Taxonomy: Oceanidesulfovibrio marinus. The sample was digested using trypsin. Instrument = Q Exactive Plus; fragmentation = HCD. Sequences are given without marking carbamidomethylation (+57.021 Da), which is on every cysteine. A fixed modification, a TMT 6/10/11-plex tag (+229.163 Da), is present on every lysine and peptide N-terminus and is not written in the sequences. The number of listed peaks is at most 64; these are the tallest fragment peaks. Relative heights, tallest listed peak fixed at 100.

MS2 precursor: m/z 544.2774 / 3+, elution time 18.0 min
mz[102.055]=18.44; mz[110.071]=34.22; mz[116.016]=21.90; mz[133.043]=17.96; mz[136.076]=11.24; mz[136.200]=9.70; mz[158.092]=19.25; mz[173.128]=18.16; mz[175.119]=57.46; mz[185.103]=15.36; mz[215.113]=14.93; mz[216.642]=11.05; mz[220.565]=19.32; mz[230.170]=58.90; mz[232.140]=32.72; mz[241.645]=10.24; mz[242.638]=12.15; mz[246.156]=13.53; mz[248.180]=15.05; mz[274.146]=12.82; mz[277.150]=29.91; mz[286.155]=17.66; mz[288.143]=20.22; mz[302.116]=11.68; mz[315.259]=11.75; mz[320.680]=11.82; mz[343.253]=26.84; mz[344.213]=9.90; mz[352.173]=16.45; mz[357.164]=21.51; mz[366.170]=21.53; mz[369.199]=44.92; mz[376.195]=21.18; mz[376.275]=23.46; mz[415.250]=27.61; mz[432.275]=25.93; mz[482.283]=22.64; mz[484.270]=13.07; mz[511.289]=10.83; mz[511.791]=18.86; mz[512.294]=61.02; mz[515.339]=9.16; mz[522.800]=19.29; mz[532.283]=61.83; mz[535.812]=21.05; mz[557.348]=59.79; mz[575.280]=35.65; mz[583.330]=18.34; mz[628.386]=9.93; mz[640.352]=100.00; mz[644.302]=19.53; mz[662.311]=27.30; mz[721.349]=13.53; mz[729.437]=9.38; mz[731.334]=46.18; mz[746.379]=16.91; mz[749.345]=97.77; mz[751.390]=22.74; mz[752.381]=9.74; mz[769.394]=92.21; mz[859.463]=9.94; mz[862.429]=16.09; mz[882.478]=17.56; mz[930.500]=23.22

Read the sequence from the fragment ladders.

At charge 3+, a precursor m/z of 544.2774 gives a neutral mass of 1629.810 Da.

With water plus a proton (19.018) as the starting point, the y ladder from the C-terminus reads:
y1 175.119: +156.101 = R
y2 232.140: +57.021 = G
y3 369.199: +137.059 = H
y4 482.283: +113.084 = L/I
y5 583.330: +101.047 = T
y6 640.352: +57.022 = G
y7 769.394: +129.042 = E
y8 882.478: +113.084 = L/I
Gap between the last y ion and the whole peptide (MH+): 748.34 = unidentified residues

With a proton (1.007) as the starting point, the b ladder from the N-terminus reads:
b1 344.213: +343.206 = N with the terminal +229.16
b2 415.250: +71.037 = A
b3 575.280: +160.030 = C(+57.02)
b4 662.311: +87.031 = S
b5 749.345: +87.034 = S
b6 862.429: +113.084 = L/I

Matched to NACSSIEGTLHGR, 1629.810 Da calc. Telling L from I takes more than these masses.

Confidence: 99%
Peak assignments:
y1	175.119
y2	232.140
y3	369.199
y3 2+	185.103
y4	482.283
y4 2+	241.645
y5	583.330
y6	640.352
y6 2+	320.680
y7	769.394
y8	882.478
y12 2+	644.302
b1	344.213
b2	415.250
b3	575.280
b4	662.311
b5	749.345
b6	862.429
y1-NH3	158.092
y2-NH3	215.113
y3-NH3	352.173
y7-H2O	751.390
y7-H2O 2+	376.195
b5-H2O	731.334
a5	721.349
immonium E	102.055
immonium H	110.071
immonium C(cam)	133.043
tag ion	230.170
Probable co-eluting peptide: LVDATQGR [z=2] - y5 532.283, b3 557.348, b4 628.386, b5 729.437, y7 746.379